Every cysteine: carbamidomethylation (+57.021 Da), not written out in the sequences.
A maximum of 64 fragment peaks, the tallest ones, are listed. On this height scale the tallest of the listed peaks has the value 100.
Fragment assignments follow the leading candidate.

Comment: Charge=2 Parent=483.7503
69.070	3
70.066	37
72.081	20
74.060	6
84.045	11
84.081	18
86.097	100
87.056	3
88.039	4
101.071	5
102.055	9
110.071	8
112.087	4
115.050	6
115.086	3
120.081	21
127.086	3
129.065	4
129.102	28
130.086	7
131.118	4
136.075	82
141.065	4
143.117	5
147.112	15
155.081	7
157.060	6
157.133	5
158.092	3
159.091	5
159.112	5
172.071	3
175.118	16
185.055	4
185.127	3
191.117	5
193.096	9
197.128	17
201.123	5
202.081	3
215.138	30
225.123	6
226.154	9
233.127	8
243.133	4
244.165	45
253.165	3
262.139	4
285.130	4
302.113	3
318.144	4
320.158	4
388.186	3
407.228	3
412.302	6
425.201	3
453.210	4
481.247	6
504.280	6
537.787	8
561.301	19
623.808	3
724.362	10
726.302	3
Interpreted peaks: imm P (70.066) | imm E-H2O (84.045) | imm K-NH3 (84.081) | imm L/I (86.097) | a1 (102.055) | internal-GP-CO (127.086) | y1-H2O (129.102) | y1-NH3 (130.086) | imm Y (136.075) | y1 (147.112) | internal-GP (155.081) | a2 (215.138) | b2-H2O (225.123) | y2-H2O (226.154) | b2 (243.133) | y2 (244.165) | internal-YGP (318.144) | b3-H2O (388.186) | y3 (407.228) | y4 (504.280) | y5 (561.301) | y6 (724.362)
ID: ELYGPYPK (confident, 99%)
Mods: none
Chemical formula: C47H67N9O13
Calculated mass: 965.4858 Da
Intensity explained: 65%
Source protein: Nitrate reductase (Q5EZ46)
Position in protein: 38-45
Species: Phaeodactylum tricornutum
Residues whose order the peaks leave open: E1-L2

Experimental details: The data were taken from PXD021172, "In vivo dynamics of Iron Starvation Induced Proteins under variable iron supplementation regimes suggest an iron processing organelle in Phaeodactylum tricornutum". This one is from Phaeodactylum tricornutum. Protein digestion was performed with trypsin. Recorded on Q Exactive Plus.